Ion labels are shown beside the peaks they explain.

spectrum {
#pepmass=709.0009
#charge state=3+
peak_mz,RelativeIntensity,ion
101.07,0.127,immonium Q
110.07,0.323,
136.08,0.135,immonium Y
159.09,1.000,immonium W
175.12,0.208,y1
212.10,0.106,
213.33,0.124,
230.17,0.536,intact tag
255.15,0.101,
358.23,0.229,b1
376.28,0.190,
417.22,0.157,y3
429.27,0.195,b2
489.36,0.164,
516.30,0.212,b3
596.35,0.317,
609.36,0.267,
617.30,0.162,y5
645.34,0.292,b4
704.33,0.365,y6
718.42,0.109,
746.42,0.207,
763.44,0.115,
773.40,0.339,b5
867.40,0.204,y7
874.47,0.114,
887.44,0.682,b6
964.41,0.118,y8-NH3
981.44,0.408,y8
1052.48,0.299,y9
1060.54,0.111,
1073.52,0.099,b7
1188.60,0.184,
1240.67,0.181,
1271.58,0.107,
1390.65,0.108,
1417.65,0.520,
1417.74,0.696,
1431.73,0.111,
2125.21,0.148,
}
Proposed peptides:
* (tmt)-QASEQNWANYSAEQNR: 99%
Mods: a TMT 6/10/11-plex tag on the N-terminus
Elemental formula: C86[13C]4H134N27[15N]O32
Calculated monoisotopic mass: 2123.9823 Da
Precursor mass error: -0.7 ppm
Share of listed intensity explained: 57%
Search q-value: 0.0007
Source protein: Gap junction alpha-1 protein (GJA1, P17302)
Position in protein: 304-319
Taxon: Homo sapiens
Order not fixed by the main ion series: A12-E13, Q14-N15

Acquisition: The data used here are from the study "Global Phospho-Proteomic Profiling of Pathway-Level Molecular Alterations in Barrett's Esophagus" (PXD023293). The biological material was derived from Homo sapiens. Recorded for this sample: material: esophageal biopsy; multiplexed: Barrett's esophagus, paired adjacent normal and non-Barrett's control biopsies. The digesting enzyme was trypsin. Run on Q Exactive HF-X. Fragments with a clear isotope pattern were recalculated as singly charged ions.